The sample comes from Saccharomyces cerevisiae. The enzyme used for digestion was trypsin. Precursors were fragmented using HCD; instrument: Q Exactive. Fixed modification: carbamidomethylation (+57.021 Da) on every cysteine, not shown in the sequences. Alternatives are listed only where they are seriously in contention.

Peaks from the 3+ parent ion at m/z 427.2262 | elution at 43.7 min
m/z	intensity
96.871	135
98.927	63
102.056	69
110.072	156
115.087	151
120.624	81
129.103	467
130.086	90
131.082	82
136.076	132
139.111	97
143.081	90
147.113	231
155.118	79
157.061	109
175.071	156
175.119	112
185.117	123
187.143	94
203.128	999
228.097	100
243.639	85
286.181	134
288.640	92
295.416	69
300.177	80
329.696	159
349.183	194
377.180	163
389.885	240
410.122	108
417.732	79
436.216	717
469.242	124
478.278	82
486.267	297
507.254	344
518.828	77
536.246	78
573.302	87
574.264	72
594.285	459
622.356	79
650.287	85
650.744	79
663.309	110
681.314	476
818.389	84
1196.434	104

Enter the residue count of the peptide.
It contains 12 residues.

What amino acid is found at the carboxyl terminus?
Residue: arginine (R).

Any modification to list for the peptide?
The answer is no.

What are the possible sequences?
KKNDISSASSSR (prob. 0.99)

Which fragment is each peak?
129.10 is b2++, 157.06 is internal SS-H2O, 175.07 is internal SS, 175.12 is y1, 243.64 is b4++, 288.64 is y6-H2O++, 300.18 is b5++, 349.18 is y3, 436.22 is y4, 469.24 is b4-NH3, 486.27 is b4, 507.25 is y5, 594.29 is y6, 663.31 is y7-H2O, 681.31 is y7

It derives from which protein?
Tyrosine-protein phosphatase CDC14 (CDC14, Q00684), residues 488 to 499.

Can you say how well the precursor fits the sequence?
Calculation gives m/z 427.2249, hence an error of +3.1 ppm.